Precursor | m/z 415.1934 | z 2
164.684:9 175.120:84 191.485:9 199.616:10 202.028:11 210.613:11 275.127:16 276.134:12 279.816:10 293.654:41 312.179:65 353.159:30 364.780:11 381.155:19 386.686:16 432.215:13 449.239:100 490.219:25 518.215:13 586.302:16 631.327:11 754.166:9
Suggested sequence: GGEHHHR
Probability correct: 0.99
Formula: C33H48N16O10
Monoisotopic mass: 828.3739 Da
Precursor error: -2.0 ppm
Explained intensity: 81%
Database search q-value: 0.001
Source protein: Large ribosomal subunit protein uL15 (LOC113508582, A0A7E5X521)
Position in protein: 36-42
Organism: Trichoplusia ni
Observed mass: 828.372 Da
Cleavage: one end was not made by the enzyme
Order taken from the database: G2-E3
Peak labels: 449.239 y3+, 175.120 y1+, 312.179 y2+, 293.654 y4++, 353.159 a4+, 490.219 a5+, 381.155 b4+, 386.686 y6++, 275.127 HH internal, 586.302 y4+, 518.215 b5+, 432.215 y3-NH3+

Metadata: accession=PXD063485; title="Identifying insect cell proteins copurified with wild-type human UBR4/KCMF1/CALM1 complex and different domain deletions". Sample: Trichoplusia ni. Conditions of this sample: strain: High Five cells; material: purified recombinant human UBR4/KCMF1/CALM1 complex with copurified insect proteins; extract: HisTrap affinity and size-exclusion purification. Proteolysis was carried out with trypsin. Mass spectrometer: Orbitrap Exploris 480. Fragmentation method: HCD.